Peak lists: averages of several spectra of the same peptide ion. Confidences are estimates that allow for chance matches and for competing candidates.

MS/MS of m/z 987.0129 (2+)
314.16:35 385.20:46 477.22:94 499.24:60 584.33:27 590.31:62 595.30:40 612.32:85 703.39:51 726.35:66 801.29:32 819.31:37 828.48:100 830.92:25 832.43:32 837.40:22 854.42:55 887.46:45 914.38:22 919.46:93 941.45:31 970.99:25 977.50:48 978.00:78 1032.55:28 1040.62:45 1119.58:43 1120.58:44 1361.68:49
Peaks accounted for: 477.22: y4+, 590.31: y5+ +I, 703.39: y6+ +L, 832.43: y7+ +E, 919.46: y8+ +S, 1032.55: y9+ +I, 1119.58: y10+ +S, 1361.68: y12+ +NQ, 314.16: b3+ +AEI, 385.20: b4+ +A, 499.24: b5+ +N, 612.32: b6+ +L, 854.42: b8+ +NQ, 941.45: b9+ +S, 595.30: b6-NH3+, 837.40: b8-NH3+, 584.33: a6+, 978.00: precursor-H2O++, 1120.58: y10+ M+1
Match: AEIANLNQSISELIENSK, 0.99
Modified residues: none | Molecular formula: C83H141N23O32 | Bonds covered: 11 of 17

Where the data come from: Species: Zea mays. For these spectra the fragmentation method was CID.